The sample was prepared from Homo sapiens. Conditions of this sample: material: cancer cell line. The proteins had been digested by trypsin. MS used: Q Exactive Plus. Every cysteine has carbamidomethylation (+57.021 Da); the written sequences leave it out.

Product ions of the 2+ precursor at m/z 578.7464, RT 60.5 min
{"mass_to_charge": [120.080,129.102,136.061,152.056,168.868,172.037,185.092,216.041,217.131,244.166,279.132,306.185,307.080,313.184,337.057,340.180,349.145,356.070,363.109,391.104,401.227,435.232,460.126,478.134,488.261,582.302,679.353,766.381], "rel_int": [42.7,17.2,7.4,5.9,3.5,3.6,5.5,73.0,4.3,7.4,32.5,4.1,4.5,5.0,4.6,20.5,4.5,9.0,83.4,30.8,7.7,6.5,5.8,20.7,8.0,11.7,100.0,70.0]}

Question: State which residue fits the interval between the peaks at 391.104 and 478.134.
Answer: The residue matching the gap of 87.030 is serine (S), residue mass 87.032.

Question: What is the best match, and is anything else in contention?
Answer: Y(+79.97)FSPFRPY (99%)

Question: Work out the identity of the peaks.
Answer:
  120.080 Imm-F
  185.092 int(SP)
  216.041 a1
  279.132 y2
  340.180 y5^2
  363.109 a2
  391.104 b2
  401.227 int(PFR)
  435.232 y3
  460.126 b3-H2O
  478.134 b3
  488.261 int(SPFR)
  582.302 y4
  679.353 y5
  766.381 y6

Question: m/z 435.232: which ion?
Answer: The ion at m/z 435.232 is y3, corresponding to the last 3 residues (RPY), charge 1+.

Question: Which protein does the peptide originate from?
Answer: Serine/arginine-rich splicing factor 9 (SRSF9, Q13242), residues 214 to 221.

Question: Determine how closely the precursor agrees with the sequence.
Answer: That is an error of -0.7 ppm, since the calculated m/z is 578.7468.